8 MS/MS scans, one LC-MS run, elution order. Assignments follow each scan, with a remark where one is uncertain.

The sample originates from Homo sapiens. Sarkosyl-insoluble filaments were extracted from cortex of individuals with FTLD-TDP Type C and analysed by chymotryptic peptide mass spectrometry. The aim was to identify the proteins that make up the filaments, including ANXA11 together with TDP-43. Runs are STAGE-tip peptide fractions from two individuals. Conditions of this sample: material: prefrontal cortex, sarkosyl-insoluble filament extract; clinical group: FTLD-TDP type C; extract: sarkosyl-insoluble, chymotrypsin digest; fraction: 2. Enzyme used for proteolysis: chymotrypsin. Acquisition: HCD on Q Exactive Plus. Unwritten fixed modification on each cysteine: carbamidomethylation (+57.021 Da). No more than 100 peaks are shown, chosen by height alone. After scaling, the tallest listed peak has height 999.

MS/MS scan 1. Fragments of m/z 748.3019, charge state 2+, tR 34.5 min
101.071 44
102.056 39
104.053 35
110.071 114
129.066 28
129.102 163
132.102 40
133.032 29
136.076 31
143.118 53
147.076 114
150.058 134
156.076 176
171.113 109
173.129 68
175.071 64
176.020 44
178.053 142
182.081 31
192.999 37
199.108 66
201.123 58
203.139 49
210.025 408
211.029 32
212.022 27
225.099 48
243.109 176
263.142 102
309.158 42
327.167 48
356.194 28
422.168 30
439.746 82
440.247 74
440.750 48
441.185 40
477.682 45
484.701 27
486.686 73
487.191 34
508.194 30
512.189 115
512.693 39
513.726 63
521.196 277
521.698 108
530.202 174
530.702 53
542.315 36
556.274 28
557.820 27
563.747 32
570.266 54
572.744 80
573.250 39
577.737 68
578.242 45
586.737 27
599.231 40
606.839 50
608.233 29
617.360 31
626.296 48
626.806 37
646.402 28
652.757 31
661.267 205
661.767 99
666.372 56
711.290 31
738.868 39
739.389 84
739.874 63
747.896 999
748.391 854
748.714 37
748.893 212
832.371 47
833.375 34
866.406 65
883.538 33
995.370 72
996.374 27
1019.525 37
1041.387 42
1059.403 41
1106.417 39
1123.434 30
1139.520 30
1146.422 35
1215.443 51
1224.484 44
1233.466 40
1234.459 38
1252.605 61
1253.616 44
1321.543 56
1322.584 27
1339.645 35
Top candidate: SSPTQCSHCTSLM
Probability correct: 0.99
Species: Homo sapiens
Matched peaks: 101.071 = immonium Q | 104.053 = immonium M | 110.071 = immonium H | 147.076 = a2 | 150.058 = y1 | 175.071 = b2 | 263.142 = y2 | 309.158 = int. PTQ-H2O | 327.167 = int. PTQ | 608.233 = b11-H2O^2 | 652.757 = y11-NH3^2 | 661.267 = b6 | 711.290 = int. PTQCSH | 995.370 = y8 | 996.374 = y8 13C | 1106.417 = y9-NH3 | 1123.434 = y9 | 1146.422 = b10 | 1215.443 = b11-H2O | 1224.484 = y10 | 1233.466 = b11 | 1234.459 = b11 13C | 1321.543 = y11

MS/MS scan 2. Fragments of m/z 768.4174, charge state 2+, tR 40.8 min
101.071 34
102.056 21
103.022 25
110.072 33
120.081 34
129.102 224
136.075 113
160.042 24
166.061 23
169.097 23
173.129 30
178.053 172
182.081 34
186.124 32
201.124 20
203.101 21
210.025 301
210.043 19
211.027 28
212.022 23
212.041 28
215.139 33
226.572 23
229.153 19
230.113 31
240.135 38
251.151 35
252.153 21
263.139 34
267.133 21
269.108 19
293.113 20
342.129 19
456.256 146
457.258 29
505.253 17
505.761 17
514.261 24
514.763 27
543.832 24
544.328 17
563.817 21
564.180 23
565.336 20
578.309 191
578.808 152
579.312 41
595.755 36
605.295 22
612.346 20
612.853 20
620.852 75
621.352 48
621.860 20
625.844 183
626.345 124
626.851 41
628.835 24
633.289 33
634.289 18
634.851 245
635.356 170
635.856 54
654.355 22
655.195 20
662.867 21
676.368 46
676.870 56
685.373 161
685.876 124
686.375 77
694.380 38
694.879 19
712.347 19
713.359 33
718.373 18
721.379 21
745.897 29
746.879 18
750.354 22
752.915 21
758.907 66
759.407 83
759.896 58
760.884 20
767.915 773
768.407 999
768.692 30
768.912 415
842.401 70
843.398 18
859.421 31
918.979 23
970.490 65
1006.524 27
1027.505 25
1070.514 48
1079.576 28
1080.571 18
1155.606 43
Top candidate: RAIDQEEKGKITF with an M+1 precursor
Probability correct: 0.99
Species: Homo sapiens
Matched peaks: 101.071 = immonium Q | 102.056 = immonium E | 120.081 = immonium F | 267.133 = y2 | 456.256 = b4 | 457.258 = b4 13C | 505.253 = b9-H2O^2 | 514.261 = b9^2 | 514.763 = b9^2 13C | 565.336 = y5 | 578.309 = b10^2 | 578.808 = b10^2 13C | 579.312 = b10^2 13C2 | 625.844 = b11-H2O^2 | 626.345 = b11-H2O^2 13C | 626.851 = b11-H2O^2 13C2 | 634.851 = b11^2 | 635.356 = b11^2 13C | 635.856 = b11^2 13C2 | 654.355 = y11^2 | 676.368 = b12-H2O^2 | 676.870 = b12-NH3^2 | 685.373 = b12^2 | 685.876 = b12^2 13C | 686.375 = b12^2 13C2 | 713.359 = b6 | 758.907 = parent-H2O^2 | 759.407 = parent-NH3^2 | 767.915 = parent^2 | 842.401 = b7 | 843.398 = b7 13C | 970.490 = b8 | 1027.505 = b9 | 1079.576 = y9 | 1080.571 = y9 13C | 1155.606 = b10

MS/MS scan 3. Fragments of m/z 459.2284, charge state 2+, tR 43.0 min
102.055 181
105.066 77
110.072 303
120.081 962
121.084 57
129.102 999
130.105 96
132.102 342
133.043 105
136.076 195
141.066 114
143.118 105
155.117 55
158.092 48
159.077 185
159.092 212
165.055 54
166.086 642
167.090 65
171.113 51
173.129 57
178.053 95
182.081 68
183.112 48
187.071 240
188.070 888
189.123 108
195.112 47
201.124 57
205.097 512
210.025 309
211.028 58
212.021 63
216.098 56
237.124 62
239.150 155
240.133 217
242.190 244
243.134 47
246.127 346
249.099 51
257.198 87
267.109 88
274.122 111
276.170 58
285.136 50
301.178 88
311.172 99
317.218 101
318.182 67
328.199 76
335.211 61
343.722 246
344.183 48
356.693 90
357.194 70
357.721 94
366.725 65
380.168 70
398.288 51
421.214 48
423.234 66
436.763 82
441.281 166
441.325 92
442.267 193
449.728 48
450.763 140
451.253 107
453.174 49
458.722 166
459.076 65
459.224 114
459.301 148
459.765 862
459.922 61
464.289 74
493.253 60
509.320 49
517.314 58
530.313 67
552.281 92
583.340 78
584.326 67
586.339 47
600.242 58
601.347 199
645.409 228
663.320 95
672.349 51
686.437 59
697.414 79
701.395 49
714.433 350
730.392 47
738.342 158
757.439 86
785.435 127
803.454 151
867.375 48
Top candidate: GEEHFKGL with an M+1 precursor
Probability correct: 0.90
Species: Bos taurus
Matched peaks: 102.055 = immonium E | 110.072 = immonium H | 120.081 = immonium F | 121.084 = immonium F 13C | 132.102 = y1 | 159.077 = a2 | 171.113 = y2-H2O | 187.071 = b2 | 189.123 = y2 | 301.178 = y5^2 | 317.218 = y3 | 356.693 = y6-H2O^2 | 357.194 = y6-H2O^2 13C | 421.214 = y7-H2O^2 | 449.728 = parent-H2O^2 | 453.174 = b4 | 464.289 = y4 | 584.326 = y5-NH3 | 600.242 = b5 | 601.347 = y5 | 730.392 = y6

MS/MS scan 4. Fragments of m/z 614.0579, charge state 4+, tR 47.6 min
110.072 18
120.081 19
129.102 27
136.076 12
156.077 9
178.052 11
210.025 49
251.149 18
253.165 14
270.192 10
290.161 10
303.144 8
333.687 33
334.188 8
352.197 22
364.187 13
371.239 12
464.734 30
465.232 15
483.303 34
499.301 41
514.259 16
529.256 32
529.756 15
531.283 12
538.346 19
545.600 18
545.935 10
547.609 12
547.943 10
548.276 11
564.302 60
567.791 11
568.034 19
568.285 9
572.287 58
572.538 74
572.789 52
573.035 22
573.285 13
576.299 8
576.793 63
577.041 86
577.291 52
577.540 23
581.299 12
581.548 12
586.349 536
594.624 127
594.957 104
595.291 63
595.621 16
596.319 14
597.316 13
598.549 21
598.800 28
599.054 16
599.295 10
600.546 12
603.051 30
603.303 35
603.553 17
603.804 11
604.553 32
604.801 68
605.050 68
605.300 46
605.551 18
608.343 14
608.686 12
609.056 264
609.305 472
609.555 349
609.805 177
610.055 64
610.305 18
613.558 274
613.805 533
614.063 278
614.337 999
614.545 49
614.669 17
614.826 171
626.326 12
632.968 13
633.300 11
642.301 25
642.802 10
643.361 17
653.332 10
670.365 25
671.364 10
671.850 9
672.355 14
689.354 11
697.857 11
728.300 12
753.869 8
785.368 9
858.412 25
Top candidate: ERLRDGRGVEPEEFDRTSRF with an M+2 precursor
Probability correct: 0.90
Species: Homo sapiens
Matched peaks: 120.081 = immonium F | 333.687 = y5^2 | 334.188 = y5^2 13C | 371.239 = a3 | 464.734 = y7^2 | 465.232 = y7^2 13C | 529.256 = y8^2 | 529.756 = y8^2 13C | 576.299 = b10-NH3^2 | 581.299 = y19^4 | 581.548 = y19^4 13C | 594.624 = y15^3 | 594.957 = y15^3 13C | 595.291 = y15^3 13C2 | 595.621 = y15^3 13C3 | 609.056 = parent-H2O^4 | 609.305 = parent-NH3^4 | 609.555 = parent-NH3^4 13C | 609.805 = parent-NH3^4 13C2 | 610.055 = parent-NH3^4 13C3 | 613.558 = parent^4 | 613.805 = parent^4 13C | 632.968 = y16^3 | 633.300 = y16^3 13C | 642.301 = y10^2 | 642.802 = y10^2 13C | 653.332 = b5-NH3 | 670.365 = b5 | 671.364 = b5 13C | 689.354 = b12-NH3^2 | 697.857 = b12^2 | 753.869 = b13-NH3^2

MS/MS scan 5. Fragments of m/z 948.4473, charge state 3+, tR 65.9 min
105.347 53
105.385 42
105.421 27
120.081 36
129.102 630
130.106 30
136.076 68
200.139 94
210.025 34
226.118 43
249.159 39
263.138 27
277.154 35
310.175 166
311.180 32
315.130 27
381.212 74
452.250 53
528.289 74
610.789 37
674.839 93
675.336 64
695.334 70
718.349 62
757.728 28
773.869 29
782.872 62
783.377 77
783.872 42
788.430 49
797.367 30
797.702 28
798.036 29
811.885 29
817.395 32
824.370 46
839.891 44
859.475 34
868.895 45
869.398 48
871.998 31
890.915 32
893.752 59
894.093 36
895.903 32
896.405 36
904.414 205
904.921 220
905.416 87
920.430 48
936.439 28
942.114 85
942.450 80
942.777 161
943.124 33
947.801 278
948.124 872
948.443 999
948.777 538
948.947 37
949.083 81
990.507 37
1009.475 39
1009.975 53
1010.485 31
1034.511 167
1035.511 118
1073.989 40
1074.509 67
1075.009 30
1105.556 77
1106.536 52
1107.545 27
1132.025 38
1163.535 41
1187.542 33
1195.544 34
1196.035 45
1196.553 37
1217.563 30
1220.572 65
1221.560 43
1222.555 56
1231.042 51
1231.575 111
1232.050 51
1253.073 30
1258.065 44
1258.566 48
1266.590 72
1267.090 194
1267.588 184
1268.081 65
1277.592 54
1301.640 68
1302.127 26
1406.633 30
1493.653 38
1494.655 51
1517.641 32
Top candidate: RQKDIFAMDDKSENEPIENEAAKY with an M+2 precursor
Probability correct: 0.99
Species: Homo sapiens
Matched peaks: 120.081 = immonium F | 136.076 = immonium Y | 200.139 = int. AK | 310.175 = y2 | 311.180 = y2 13C | 315.130 = int. NEA | 381.212 = y3 | 452.250 = y4 | 528.289 = b4 | 610.789 = b10^2 | 674.839 = b11^2 | 675.336 = b11^2 13C | 695.334 = y6 | 718.349 = b12^2 | 773.869 = b13-H2O^2 | 782.872 = b13^2 | 783.377 = b13^2 13C | 783.872 = b13^2 13C2 | 788.430 = b6 | 824.370 = y7 | 839.891 = b14^2 | 859.475 = b7 | 868.895 = y15^2 | 869.398 = y15^2 13C | 895.903 = b15-NH3^2 | 896.405 = b15-NH3^2 13C | 904.414 = b15^2 | 904.921 = b15^2 13C | 905.416 = b15^2 13C2 | 920.430 = y8-NH3 | 942.114 = parent-NH3^3 | 942.450 = parent-NH3^3 13C | 942.777 = parent-NH3^3 13C2 | 990.507 = b8 | 1009.475 = b17^2 | 1009.975 = b17^2 13C | 1010.485 = b17^2 13C2 | 1034.511 = y9 | 1035.511 = y9 13C | 1073.989 = b18^2 | 1105.556 = b9 | 1163.535 = y10 | 1195.544 = b20^2 | 1196.035 = b20^2 13C | 1220.572 = b10 | 1222.555 = b21-NH3^2 | 1231.042 = b21^2 | 1258.065 = b22-NH3^2 | 1258.566 = b22-NH3^2 13C | 1266.590 = b22^2 | 1267.090 = b22^2 13C | 1267.588 = b22^2 13C2 | 1268.081 = b22^2 13C3 | 1277.592 = y11 | 1406.633 = y12 | 1493.653 = y13 | 1494.655 = y13 13C

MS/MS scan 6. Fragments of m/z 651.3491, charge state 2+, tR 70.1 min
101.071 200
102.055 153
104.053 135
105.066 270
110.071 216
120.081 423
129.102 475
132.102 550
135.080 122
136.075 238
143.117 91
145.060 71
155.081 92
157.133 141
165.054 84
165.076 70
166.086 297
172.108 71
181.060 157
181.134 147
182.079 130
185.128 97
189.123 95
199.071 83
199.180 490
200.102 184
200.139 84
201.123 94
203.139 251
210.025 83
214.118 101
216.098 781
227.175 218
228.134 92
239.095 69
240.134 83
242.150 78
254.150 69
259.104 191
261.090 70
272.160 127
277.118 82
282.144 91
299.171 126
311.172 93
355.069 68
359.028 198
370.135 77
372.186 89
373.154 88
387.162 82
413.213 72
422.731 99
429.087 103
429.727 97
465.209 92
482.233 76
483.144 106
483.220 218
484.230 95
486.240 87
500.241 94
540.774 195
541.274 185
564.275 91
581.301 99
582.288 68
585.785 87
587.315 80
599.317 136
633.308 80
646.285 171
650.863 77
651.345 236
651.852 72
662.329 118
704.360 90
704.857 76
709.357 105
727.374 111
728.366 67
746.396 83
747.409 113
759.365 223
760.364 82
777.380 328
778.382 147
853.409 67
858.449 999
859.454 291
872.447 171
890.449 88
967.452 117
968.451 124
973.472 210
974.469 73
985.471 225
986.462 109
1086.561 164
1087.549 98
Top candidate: QAVNSVQSGNLAL with an M+1 precursor
Probability correct: 0.99
Species: Homo sapiens
Matched peaks: 101.071 = a1 | 132.102 = y1 | 172.108 = a2 | 185.128 = y2-H2O | 200.102 = b2 | 203.139 = y2 | 259.104 = int. SGN | 282.144 = b3-NH3 | 299.171 = b3 | 372.186 = int. AVNS | 387.162 = int. QSGN | 413.213 = b4 | 482.233 = b5-H2O | 483.220 = b5-NH3 | 500.241 = b5 | 581.301 = b6-H2O | 582.288 = b6-NH3 | 599.317 = b6 | 709.357 = b7-H2O | 727.374 = b7 | 853.409 = b9-H2O | 967.452 = b10-H2O | 968.451 = b10-NH3 | 985.471 = b10

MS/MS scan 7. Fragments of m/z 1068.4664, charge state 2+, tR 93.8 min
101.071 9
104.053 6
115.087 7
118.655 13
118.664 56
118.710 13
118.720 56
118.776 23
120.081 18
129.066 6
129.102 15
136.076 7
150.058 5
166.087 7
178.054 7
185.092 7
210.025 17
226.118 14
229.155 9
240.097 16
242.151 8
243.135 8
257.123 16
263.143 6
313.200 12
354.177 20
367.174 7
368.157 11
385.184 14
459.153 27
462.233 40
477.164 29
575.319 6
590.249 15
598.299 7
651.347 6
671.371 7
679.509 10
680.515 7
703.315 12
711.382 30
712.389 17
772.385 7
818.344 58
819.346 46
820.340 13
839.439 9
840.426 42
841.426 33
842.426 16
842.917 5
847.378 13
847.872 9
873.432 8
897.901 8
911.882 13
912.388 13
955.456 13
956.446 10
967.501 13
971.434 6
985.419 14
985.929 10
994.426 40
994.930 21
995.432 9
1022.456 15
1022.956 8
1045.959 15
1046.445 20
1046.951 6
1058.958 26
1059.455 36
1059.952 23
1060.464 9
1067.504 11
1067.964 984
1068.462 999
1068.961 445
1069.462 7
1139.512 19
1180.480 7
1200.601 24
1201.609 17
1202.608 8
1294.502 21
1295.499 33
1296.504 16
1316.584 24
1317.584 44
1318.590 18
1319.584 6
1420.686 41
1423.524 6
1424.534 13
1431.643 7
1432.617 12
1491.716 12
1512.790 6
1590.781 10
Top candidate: VGRCTEDMTEDELREFF with an M+2 precursor
Probability correct: 0.99
Species: Homo sapiens
Matched peaks: 104.053 = immonium M | 120.081 = immonium F | 129.102 = a2 | 166.087 = y1 | 313.200 = b3 | 477.164 = int. TEDM | 590.249 = b10^2 | 598.299 = y4 | 703.315 = b6 | 711.382 = y5 | 712.389 = y5 13C | 818.344 = b7 | 819.346 = b7 13C | 840.426 = y6 | 841.426 = y6 13C | 842.426 = y6 13C2 | 955.456 = y7 | 1058.958 = parent-NH3^2 | 1059.455 = parent-NH3^2 13C | 1059.952 = parent-NH3^2 13C2 | 1294.502 = b11 | 1295.499 = b11 13C | 1296.504 = b11 13C2 | 1316.584 = y10 | 1317.584 = y10 13C | 1318.590 = y10 13C2 | 1319.584 = y10 13C3 | 1423.524 = b12 | 1424.534 = b12 13C

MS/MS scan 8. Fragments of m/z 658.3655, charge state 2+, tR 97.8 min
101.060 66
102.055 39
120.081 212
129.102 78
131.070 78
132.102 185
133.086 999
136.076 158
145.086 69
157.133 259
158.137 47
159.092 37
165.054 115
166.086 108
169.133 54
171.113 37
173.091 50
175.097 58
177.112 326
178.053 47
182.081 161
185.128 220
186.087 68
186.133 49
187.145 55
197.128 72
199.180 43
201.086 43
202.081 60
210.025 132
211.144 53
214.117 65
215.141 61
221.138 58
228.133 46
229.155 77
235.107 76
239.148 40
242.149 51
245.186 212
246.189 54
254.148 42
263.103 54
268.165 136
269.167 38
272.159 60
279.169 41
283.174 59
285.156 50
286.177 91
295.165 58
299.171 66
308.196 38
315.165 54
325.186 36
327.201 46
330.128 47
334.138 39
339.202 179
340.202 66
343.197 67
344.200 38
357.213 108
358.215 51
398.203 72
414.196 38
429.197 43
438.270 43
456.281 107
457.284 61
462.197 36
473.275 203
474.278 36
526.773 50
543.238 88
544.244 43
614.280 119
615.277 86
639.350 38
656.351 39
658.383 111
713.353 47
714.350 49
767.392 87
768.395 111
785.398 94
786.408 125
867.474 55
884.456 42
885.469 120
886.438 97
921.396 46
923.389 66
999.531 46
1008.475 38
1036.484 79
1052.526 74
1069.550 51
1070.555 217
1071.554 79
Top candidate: ALTAVAEEVNAIL with an M+2 precursor
Probability correct: 0.65
Could also be: ALTAVAEEVN[Deamidated]AIL with an M+1 precursor (prob. 0.25)
A deamidated peptide is hard to tell from a heavier isotope of the unmodified one.
Matched peaks for the leading candidate: 102.055 = immonium E | 132.102 = y1 | 157.133 = a2 | 158.137 = a2 13C | 185.128 = b2 | 186.133 = b2 13C | 242.149 = int. AVA | 245.186 = y2 | 246.189 = y2 13C | 254.148 = int. TAV-H2O | 268.165 = b3-H2O | 269.167 = b3-H2O 13C | 272.159 = int. TAV | 285.156 = int. VNA | 286.177 = b3 | 299.171 = int. NAI | 330.128 = int. AEE | 339.202 = b4-H2O | 340.202 = b4-H2O 13C | 343.197 = int. TAVA | 357.213 = b4 | 358.215 = b4 13C | 414.196 = int. EVNA | 429.197 = int. VAEE | 438.270 = b5-H2O | 456.281 = b5 | 457.284 = b5 13C | 767.392 = b8-H2O | 768.395 = b8-H2O 13C | 785.398 = b8 | 786.408 = b8 13C | 1052.526 = b11-NH3 | 1069.550 = b11 | 1070.555 = b11 13C | 1071.554 = b11 13C2